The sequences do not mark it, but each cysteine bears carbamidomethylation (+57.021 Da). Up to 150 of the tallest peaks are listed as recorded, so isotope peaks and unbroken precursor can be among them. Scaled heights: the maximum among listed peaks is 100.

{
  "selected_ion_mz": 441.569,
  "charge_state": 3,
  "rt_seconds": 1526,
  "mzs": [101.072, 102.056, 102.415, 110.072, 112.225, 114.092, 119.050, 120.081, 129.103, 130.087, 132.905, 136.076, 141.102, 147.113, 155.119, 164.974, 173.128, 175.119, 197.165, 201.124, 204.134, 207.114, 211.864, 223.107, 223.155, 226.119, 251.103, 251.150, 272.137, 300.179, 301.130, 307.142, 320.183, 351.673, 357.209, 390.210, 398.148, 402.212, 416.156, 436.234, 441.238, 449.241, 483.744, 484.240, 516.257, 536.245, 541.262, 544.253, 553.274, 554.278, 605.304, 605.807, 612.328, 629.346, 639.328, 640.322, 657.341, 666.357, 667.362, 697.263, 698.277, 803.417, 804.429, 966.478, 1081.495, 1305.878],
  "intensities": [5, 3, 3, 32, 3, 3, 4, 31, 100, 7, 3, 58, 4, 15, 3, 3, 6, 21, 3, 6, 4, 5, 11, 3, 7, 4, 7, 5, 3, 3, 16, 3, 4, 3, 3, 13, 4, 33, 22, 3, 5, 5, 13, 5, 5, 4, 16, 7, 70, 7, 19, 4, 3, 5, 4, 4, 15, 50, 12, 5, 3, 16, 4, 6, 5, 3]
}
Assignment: LKDYHIYTNR (90%)
PTMs: none | Monoisotopic mass: 1321.6779 Da | Matched intensity: 60% | Bonds covered: 8 of 9 | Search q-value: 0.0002 | Observed mass: 1321.685 Da | Order not shown by the fragments: T8-N9
Peak assignments: 110.072 (H immonium) | 136.076 (Y immonium) | 175.119 (y(1)) | 223.155 (int(HI-CO)) | 251.150 (int(HI)) | 272.137 (y(2)-NH3) | 301.130 (int(YH)) | 357.209 (b(3)) | 390.210 (y(3)) | 402.212 (y(6)++) | 416.156 (int(DYH)) | 483.744 (y(7)++) | 536.245 (y(4)-NH3) | 541.262 (y(8)++) | 544.253 (int(KDYH)) | 553.274 (y(4)) | 554.278 (y(4) 13C) | 605.304 (y(9)++) | 605.807 (y(9)++ 13C) | 639.328 (b(5)-H2O) | 657.341 (b(5)) | 666.357 (y(5)) | 667.362 (y(5) 13C) | 803.417 (y(6)) | 966.478 (y(7))

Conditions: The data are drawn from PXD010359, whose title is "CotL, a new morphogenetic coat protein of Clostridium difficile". The specimen is from Clostridioides difficile 630. Sample conditions: strain: 630; material: spores; extract: total spore proteins, urea 8 M. The protein sample was treated with trypsin for digestion. Fragmentation by HCD; spectra measured on Q Exactive HF.